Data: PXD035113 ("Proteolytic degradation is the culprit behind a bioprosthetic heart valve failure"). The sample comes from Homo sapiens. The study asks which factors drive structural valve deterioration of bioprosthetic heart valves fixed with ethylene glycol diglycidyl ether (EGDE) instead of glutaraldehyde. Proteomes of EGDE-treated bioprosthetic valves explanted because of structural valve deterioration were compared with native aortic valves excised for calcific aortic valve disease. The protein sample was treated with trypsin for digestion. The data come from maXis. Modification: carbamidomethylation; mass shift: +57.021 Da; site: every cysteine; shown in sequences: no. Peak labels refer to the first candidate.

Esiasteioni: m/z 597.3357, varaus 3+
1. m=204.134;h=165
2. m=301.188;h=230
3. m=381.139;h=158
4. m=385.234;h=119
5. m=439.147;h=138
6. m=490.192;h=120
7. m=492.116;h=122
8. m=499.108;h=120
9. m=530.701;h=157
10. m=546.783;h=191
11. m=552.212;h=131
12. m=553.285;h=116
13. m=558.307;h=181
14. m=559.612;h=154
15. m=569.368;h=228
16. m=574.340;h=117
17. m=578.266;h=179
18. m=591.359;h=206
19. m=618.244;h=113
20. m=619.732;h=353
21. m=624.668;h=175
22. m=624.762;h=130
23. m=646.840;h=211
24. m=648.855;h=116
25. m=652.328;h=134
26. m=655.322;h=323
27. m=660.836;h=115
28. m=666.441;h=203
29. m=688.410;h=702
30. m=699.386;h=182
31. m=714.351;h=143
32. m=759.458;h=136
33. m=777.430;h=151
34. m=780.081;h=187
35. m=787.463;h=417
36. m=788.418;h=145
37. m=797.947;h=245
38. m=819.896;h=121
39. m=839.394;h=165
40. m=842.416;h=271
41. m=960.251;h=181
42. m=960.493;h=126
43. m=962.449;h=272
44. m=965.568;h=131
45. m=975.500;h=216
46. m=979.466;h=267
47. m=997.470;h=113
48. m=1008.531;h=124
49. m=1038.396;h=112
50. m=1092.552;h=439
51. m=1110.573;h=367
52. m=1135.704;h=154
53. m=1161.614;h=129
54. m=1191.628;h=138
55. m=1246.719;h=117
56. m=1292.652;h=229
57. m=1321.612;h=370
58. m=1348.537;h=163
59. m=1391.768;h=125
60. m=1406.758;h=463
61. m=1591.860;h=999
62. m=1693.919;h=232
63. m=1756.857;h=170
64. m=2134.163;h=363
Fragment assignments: nothing assigned
ID: unidentified
Neutral mass: 1788.985 Da